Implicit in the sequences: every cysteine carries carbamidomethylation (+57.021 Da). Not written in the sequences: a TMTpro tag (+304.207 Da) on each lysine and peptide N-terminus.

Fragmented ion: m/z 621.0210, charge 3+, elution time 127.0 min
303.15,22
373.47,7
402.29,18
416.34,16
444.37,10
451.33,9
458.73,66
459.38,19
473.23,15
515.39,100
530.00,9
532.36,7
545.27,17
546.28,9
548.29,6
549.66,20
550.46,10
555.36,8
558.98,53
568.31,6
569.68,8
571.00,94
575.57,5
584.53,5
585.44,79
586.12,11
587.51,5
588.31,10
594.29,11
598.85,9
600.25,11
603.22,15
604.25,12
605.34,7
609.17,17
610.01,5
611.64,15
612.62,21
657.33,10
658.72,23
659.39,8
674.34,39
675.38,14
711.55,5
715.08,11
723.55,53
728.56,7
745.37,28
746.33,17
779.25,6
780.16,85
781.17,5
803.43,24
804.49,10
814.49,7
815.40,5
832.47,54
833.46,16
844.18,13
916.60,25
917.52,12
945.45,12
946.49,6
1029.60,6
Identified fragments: 303.15 is y2 +QR, 416.34 is y3 +L, 545.27 is y4 +E, 674.34 is y5 +E, 745.37 is y6 +A, 832.47 is y7 +S, 945.45 is y8 +L, 473.23 is y8^2, 530.00 is y9^2 +I, 803.43 is b5, 916.60 is b6 +I, 458.73 is b6^2, 1029.60 is b7 +L, 515.39 is b7^2, 558.98 is b8^2 +S, 723.55 is b11^2 +AEE, 780.16 is b12^2 +L, 844.18 is b13^2 +Q, 814.49 is y7-H2O, 585.44 is b9-H2O^2, 594.29 is b9^2 or y11^2, 657.33 is b3-H2O or y5-NH3, 658.72 is b10^2 or y12^2, 804.49 is b5 M+1, 833.46 is y7 M+1, 917.52 is b6 M+1, 946.49 is y8 M+1
Likeliest peptide: LQEAGILSAEELQR (confidence 0.99)
Modified residues: only the fixed ones
Error: +7.2 ppm
Matched intensity: 64%
Cleavages seen: 9 of 13
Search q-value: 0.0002
Protein: Plectin (PLEC, Q15149)
Residues: 2795-2808
Measured neutral mass: 1860.041 Da
Order not shown by the fragments: L1-G5

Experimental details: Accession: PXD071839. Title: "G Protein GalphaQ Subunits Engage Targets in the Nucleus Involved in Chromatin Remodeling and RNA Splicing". The sample was prepared from Homo sapiens. Sample conditions: strain: HEK293A; material: cells; extract: streptavidin pulldown of biotinylated proteins; multiplexed conditions: Galphaq(Q209L)-TurboID, Galphaq(wild type)-TurboID, TurboID-CaaX control. The peptides result from digestion with trypsin. Mass spectrometer Orbitrap Fusion, fragmentation CID. Fragment m/z values are accurate only to about 0.5.